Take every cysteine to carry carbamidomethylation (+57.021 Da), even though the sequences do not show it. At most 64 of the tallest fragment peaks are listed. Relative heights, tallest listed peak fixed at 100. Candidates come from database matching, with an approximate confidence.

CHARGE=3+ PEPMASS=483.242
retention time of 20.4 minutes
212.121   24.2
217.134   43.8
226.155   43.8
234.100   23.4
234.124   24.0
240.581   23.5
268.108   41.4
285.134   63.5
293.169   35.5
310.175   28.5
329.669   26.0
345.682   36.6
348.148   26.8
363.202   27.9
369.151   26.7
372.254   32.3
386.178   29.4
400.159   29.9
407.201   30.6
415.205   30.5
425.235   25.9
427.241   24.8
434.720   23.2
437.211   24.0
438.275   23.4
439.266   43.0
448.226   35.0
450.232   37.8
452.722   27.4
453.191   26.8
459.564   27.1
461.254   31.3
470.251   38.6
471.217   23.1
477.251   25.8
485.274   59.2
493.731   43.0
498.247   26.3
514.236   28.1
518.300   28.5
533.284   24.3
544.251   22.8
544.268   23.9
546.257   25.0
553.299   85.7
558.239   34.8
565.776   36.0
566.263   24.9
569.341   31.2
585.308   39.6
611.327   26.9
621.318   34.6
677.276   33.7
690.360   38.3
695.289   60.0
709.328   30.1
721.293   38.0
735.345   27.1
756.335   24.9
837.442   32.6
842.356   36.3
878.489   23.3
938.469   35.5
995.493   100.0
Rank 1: APFHGTFHDYKK
Certainty: 80%
Other possibilities: something else, probability 20%
Precursor neutral mass: 1446.704 Da
Interpreted peaks:
345.682 → y5++
438.275 → y3
459.564 → y11+++
498.247 → y8++
553.299 → y4
690.360 → y5
938.469 → y7
995.493 → y8

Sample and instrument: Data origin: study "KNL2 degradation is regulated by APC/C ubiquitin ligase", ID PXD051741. Organism(s): Arabidopsis thaliana. Sample details: extract: IgG bead affinity purification, in-gel tryptic digest. Digestion enzyme: trypsin. Which instrument? maXis.